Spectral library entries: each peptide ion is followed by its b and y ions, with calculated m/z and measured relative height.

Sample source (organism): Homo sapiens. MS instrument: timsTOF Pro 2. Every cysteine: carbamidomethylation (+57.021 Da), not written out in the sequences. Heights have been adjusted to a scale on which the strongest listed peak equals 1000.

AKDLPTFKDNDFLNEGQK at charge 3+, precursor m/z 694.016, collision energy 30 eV
1. 826.899,1000 (y14++)
2. 315.166,782 (b3+)
3. 940.955,714 (y16++)
4. 508.774,609 (b9++)
5. 778.373,586 (y13++)
6. 623.309,571 (b11++)
7. 654.315,571 (y11++)
8. 950.458,571 (y8+)
9. 575.278,534 (y5+)
10. 903.439,526 (b16++)
11. 332.193,511 (y3+)
12. 883.441,511 (y15++)
13. 1179.528,496 (y10+)
14. 696.843,481 (b12++)
15. 727.849,481 (y12++)
16. 1016.541,481 (b9+)
17. 428.250,459 (b4+)
18. 590.267,459 (y10++)
19. 967.468,451 (b17++)
20. 835.431,444 (y7+)
21. 461.235,421 (y4+)
22. 688.362,414 (y6+)
23. 874.928,391 (b15++)
24. 901.514,263 (b8+)
25. 1064.501,248 (y9+)
26. 1307.623,150 (y11+)
27. 773.419,98 (b7+)

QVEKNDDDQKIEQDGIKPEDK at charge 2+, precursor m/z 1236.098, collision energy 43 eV
1. 1527.801,1000 (y13+)
2. 944.396,646 (b8+)
3. 1685.761,622 (b14+)
4. 786.436,598 (y7+)
5. 714.342,573 (b6+)
6. 488.235,500 (y4+)
7. 829.369,244 (b7+)

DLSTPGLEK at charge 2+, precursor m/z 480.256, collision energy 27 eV
1. 731.393,1000 (y7+)
2. 543.314,709 (y5+)
3. 644.361,182 (y6+)
4. 229.118,84 (b2+)
5. 276.155,81 (y2+)
6. 316.150,77 (b3+)
7. 389.239,70 (y3+)
8. 844.477,31 (y8+)
9. 684.356,28 (b7+)
10. 417.198,26 (b4+)
11. 446.261,24 (y4+)

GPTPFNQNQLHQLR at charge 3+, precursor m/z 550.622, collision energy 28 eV
1. 697.868,1000 (y11++)
2. 748.392,469 (y12++)
3. 416.262,350 (y3+)
4. 256.129,337 (b3+)
5. 553.320,335 (y4+)
6. 649.342,253 (y10++)
7. 666.405,170 (y5+)
8. 1297.676,162 (y10+)
9. 277.164,133 (y4++)
10. 1150.608,131 (y9+)
11. 518.786,122 (y8++)
12. 575.807,114 (y9++)
13. 742.352,104 (b7+)
14. 794.463,94 (y6+)
15. 454.757,92 (y7++)
16. 908.506,90 (y7+)
17. 1036.565,85 (y8+)
18. 288.203,78 (y2+)
19. 614.293,44 (b6+)
20. 984.453,19 (b9+)
21. 856.395,17 (b8+)

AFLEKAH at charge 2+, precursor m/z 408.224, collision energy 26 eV
1. 597.336,1000 (y5+)
2. 355.209,458 (y3+)
3. 484.251,347 (y4+)
4. 589.334,288 (b5+)
5. 227.114,223 (y2+)
6. 461.239,202 (b4+)
7. 332.197,166 (b3+)
8. 219.113,161 (b2+)
9. 744.404,155 (y6+)
10. 660.372,145 (b6+)

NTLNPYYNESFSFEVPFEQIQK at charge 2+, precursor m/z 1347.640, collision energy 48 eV
1. 988.546,1000 (y8+)
2. 889.478,988 (y7+)
3. 275.171,890 (y2+)
4. 443.225,854 (b4+)
5. 703.341,854 (b6+)
6. 645.357,744 (y5+)
7. 329.182,671 (b3+)
8. 1351.689,561 (y11+)
9. 792.425,524 (y6+)
10. 866.404,500 (b7+)
11. 1117.589,476 (y9+)
12. 1343.590,378 (b11+)
13. 388.255,342 (y3+)
14. 516.314,305 (y4+)
15. 1109.490,293 (b9+)
16. 540.278,256 (b5+)

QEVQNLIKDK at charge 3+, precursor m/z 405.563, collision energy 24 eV
1. 503.319,1000 (y4+)
2. 429.756,553 (y7++)
3. 730.446,547 (y6+)
4. 390.235,532 (y3+)
5. 543.811,495 (y9++)
6. 616.403,437 (y5+)
7. 825.446,421 (b7+)
8. 534.788,379 (b9++)
9. 485.235,358 (b4+)
10. 858.504,353 (y7+)
11. 479.290,321 (y8++)
12. 365.727,316 (y6++)
13. 599.278,305 (b5+)
14. 262.140,284 (y2+)
15. 712.362,284 (b6+)
16. 357.177,221 (b3+)

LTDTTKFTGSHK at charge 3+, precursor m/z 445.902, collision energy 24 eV
1. 611.807,1000 (y11++)
2. 428.225,528 (y4+)
3. 215.139,447 (b2+)
4. 676.341,421 (y6+)
5. 804.436,409 (y7+)
6. 431.214,340 (b4+)
7. 371.204,314 (y3+)
8. 908.472,302 (b8+)
9. 529.273,296 (y5+)
10. 503.769,289 (y9++)
11. 561.283,208 (y10++)
12. 905.484,145 (y8+)
13. 660.356,132 (b6+)

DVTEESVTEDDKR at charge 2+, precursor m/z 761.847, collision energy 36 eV
1. 763.358,1000 (y6+)
2. 949.458,606 (y8+)
3. 1207.544,475 (y10+)
4. 861.384,432 (b8+)
5. 215.103,366 (b2+)
6. 303.214,328 (y2+)
7. 661.268,301 (b6+)
8. 662.310,301 (y5+)
9. 418.241,279 (y3+)
10. 445.193,279 (b4+)
11. 1078.501,246 (y9+)
12. 760.336,240 (b7+)
13. 862.427,240 (y7+)
14. 316.150,235 (b3+)
15. 574.235,148 (b5+)
16. 533.268,137 (y4+)
17. 1308.591,126 (y11+)
18. 1220.480,55 (b11+)

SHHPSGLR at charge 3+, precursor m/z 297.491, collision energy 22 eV
1. 273.625,1000 (b5++)
2. 432.257,1000 (y4+)
3. 666.368,722 (y6+)
4. 529.309,557 (y5+)
5. 288.203,481 (y2+)
6. 362.157,405 (b3+)

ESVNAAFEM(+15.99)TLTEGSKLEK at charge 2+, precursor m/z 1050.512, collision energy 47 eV
1. 501.230,1000 (b5+)
2. 389.239,790 (y3+)
3. 661.388,776 (y6+)
4. 848.378,737 (b8+)
5. 891.478,658 (y8+)
6. 430.193,645 (b4+)
7. 604.366,553 (y5+)
8. 1105.610,500 (y10+)
9. 1439.636,447 (b13+)
10. 1381.688,434 (y12+)
11. 1528.756,382 (y13+)
12. 1252.645,368 (y11+)
13. 1004.562,184 (y9+)
14. 790.430,158 (y7+)
15. 572.267,132 (b6+)
16. 1599.793,132 (y14+)

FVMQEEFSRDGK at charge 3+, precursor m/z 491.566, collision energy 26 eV
1. 613.777,1000 (y10++)
2. 663.311,151 (y11++)
3. 548.257,135 (y9++)
4. 562.294,130 (y5+)
5. 247.144,104 (b2+)
6. 484.228,84 (y8++)
7. 709.363,83 (y6+)
8. 419.706,80 (y7++)
9. 355.185,77 (y6++)
10. 663.793,72 (b11++)
11. 475.262,66 (y4+)
12. 967.448,61 (y8+)
13. 1095.506,59 (y9+)
14. 838.405,57 (y7+)
15. 764.328,44 (b6+)
16. 635.286,43 (b5+)
17. 506.243,41 (b4+)
18. 319.161,9 (y3+)